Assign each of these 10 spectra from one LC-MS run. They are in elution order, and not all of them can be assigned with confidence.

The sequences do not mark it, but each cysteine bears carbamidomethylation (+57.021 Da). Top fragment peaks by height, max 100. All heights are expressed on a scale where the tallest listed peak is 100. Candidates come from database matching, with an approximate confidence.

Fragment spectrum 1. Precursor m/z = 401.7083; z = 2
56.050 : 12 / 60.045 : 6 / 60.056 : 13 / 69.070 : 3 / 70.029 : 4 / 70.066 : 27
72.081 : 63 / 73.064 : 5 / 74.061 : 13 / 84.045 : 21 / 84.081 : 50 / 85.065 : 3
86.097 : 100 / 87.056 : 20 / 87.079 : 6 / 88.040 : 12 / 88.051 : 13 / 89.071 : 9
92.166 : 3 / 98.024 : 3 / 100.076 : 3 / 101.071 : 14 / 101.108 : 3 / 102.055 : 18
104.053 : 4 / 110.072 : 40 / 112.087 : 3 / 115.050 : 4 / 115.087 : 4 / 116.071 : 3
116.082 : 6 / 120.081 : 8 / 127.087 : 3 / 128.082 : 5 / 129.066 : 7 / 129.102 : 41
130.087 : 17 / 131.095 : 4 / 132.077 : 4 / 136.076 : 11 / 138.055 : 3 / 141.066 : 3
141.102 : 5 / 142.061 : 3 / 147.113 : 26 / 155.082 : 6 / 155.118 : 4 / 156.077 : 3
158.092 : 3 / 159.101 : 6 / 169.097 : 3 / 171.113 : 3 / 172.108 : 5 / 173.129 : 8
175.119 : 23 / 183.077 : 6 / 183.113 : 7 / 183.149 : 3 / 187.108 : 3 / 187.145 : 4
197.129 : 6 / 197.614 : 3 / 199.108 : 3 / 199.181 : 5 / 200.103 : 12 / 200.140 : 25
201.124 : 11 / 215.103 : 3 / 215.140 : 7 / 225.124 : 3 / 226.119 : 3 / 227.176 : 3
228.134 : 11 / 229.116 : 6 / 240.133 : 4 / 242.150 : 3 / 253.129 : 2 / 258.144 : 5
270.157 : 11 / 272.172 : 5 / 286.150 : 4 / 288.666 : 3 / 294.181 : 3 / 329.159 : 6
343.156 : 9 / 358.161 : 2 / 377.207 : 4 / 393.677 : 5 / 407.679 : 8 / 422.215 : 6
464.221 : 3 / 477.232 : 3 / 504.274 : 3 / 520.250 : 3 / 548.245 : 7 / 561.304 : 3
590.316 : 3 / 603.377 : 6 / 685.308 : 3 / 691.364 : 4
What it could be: none found

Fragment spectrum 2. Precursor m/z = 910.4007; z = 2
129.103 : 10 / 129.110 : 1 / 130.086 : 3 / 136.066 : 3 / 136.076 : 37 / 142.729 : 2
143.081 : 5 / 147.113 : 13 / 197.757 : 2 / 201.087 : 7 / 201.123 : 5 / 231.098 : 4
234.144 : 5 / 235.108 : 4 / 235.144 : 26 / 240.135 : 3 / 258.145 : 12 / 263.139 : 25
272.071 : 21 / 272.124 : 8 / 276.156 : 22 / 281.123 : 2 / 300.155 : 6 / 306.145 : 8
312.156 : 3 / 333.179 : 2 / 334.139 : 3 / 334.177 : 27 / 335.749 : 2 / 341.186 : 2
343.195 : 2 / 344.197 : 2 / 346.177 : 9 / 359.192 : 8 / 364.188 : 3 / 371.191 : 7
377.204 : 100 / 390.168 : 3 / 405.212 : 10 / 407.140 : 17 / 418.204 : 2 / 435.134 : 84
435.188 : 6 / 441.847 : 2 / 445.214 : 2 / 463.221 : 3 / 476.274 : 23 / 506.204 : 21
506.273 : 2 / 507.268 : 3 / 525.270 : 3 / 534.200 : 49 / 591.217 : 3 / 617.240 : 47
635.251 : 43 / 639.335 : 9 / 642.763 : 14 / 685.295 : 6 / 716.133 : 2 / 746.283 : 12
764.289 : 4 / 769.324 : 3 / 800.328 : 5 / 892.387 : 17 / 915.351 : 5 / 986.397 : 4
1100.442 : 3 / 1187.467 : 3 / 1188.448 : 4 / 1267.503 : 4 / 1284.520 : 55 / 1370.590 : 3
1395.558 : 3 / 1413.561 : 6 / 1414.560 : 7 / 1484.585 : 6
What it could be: not identified

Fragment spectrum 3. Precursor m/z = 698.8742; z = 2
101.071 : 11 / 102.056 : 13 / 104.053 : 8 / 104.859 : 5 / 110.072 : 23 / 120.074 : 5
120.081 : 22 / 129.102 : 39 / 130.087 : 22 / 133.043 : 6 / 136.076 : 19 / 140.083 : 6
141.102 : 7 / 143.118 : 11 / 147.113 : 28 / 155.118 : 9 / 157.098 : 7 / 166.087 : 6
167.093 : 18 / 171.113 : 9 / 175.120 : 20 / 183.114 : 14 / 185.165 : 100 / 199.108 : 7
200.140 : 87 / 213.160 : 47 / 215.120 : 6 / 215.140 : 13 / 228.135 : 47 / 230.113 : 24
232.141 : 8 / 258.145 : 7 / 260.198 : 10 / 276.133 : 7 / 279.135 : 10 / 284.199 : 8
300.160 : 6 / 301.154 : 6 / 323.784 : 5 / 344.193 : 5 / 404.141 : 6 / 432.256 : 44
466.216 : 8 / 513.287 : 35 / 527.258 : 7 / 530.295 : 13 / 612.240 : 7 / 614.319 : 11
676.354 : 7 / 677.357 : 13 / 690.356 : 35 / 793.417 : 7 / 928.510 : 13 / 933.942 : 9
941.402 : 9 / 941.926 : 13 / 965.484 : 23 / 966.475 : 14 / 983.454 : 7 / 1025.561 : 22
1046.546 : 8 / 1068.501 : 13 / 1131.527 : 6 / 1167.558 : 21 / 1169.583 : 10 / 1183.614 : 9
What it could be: no peptide assigned

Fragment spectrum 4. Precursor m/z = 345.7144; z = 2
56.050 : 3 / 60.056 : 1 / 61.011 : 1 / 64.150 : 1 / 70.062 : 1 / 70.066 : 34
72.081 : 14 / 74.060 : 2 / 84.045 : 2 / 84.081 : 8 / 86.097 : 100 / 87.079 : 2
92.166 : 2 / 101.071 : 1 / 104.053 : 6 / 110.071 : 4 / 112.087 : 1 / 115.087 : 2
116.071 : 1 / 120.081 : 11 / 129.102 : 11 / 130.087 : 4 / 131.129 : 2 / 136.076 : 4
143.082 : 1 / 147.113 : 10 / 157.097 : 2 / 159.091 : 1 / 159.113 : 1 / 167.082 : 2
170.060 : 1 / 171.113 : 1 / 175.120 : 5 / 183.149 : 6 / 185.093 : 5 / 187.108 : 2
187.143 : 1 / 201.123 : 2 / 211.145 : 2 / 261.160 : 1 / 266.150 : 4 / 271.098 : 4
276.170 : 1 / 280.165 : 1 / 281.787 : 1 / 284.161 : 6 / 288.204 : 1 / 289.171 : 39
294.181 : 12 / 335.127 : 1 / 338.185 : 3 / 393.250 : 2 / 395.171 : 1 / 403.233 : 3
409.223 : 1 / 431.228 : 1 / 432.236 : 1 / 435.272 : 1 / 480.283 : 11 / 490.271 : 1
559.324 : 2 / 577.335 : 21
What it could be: unknown

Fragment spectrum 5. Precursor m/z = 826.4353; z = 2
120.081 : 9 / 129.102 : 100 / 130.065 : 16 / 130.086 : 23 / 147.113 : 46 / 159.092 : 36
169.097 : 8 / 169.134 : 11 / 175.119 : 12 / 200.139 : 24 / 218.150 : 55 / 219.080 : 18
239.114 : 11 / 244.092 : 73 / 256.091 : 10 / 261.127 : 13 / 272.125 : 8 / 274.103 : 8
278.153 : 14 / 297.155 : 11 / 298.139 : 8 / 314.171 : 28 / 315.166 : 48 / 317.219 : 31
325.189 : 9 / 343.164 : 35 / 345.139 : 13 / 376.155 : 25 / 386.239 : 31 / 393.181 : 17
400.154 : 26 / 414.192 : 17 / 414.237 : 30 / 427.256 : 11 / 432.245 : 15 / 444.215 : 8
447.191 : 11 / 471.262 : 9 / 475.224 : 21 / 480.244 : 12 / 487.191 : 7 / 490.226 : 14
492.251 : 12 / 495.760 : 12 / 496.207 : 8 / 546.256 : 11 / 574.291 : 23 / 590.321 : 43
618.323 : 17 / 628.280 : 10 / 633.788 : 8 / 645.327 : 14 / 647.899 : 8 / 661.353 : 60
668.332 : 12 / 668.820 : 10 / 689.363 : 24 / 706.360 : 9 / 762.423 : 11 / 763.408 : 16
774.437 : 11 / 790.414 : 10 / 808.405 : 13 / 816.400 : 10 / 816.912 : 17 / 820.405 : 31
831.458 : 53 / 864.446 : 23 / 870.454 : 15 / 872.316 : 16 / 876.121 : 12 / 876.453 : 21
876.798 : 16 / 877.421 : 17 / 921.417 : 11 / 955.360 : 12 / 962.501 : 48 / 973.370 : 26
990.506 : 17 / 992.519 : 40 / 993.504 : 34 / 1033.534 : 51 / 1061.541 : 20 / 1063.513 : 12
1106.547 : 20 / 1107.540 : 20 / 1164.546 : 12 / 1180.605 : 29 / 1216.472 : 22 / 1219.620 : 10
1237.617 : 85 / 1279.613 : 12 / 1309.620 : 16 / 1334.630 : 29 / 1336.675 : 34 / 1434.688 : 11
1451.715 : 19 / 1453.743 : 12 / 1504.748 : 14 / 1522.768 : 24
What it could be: unassigned

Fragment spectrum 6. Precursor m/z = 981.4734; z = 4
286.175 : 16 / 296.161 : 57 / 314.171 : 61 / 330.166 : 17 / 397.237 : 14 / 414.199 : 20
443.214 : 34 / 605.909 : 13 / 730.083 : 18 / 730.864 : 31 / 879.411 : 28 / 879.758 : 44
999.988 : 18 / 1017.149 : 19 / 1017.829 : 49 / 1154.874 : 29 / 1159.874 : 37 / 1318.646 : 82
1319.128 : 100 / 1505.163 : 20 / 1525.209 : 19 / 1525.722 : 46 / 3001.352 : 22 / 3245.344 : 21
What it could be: unknown

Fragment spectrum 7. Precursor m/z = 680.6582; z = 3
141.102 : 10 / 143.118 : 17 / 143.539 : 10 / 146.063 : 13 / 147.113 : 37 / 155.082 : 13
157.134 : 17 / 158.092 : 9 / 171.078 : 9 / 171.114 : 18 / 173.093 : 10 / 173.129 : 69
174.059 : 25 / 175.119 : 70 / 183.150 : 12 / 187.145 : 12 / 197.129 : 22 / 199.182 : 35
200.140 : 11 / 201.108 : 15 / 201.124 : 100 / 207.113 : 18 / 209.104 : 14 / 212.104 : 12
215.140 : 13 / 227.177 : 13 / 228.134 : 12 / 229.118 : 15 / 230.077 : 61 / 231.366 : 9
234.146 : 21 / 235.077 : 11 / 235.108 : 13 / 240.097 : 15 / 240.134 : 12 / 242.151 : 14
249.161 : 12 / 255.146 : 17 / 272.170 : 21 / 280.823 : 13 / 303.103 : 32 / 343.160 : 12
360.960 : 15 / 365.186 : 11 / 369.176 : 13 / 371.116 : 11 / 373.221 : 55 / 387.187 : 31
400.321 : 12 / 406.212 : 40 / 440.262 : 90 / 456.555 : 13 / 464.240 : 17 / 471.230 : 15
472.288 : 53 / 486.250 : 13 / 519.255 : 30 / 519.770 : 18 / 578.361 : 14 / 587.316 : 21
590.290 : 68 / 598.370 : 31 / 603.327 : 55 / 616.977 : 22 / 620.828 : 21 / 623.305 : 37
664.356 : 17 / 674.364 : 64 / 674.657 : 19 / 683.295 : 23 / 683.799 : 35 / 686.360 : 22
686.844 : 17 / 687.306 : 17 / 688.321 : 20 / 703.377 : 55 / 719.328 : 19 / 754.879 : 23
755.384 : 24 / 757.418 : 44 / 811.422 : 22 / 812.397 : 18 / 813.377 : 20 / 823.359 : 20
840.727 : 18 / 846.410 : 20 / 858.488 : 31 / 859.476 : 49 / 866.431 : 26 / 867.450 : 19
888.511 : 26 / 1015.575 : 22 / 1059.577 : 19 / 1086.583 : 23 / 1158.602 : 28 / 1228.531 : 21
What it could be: unassigned
Some peaks fit a peptide that may have been co-isolated: SLADLTAVDVPTR, 2+, precursor 679.37. Ions: y1 (175.119); b2 (201.124); y3 (373.221); b4 (387.187); y4 (472.288); y5 (587.316); y7 (757.418); y10 (1086.583)

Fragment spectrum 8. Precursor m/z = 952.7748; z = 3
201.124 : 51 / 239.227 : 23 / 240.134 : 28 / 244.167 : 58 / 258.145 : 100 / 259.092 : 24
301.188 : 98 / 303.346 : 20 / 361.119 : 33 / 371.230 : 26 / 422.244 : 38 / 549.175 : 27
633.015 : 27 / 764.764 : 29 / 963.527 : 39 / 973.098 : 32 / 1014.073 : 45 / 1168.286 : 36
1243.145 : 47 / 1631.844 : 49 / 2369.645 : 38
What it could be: no peptide assigned

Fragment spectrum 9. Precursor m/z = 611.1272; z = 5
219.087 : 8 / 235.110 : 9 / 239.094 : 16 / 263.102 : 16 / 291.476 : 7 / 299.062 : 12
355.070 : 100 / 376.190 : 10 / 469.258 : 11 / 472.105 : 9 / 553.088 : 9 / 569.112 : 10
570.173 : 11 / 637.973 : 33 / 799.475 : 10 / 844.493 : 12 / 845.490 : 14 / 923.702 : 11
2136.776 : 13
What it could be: no confident match

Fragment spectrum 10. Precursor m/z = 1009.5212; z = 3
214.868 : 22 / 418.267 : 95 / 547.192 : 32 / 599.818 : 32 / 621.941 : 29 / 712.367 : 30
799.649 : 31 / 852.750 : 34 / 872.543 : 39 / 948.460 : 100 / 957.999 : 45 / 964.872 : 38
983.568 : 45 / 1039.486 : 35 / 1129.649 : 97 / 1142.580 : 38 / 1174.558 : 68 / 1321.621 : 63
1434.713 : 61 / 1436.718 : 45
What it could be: unknown

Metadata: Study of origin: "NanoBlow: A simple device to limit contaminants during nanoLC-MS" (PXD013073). This sample is of Mus musculus origin. Whole mouse brain lysed in SDC, reduced/alkylated, trypsin digested, HLB-SPE cleanup; Easy-nLC 1000 with 7 cm C18-AQ column, 12 or 120 min gradients, Q Exactive positive mode, top-15 DDA HCD. Sample conditions: material: brain tryptic digest; dose: 100 ng peptide injected. The digesting enzyme was trypsin. Spectra from Q Exactive, fragmentation method HCD.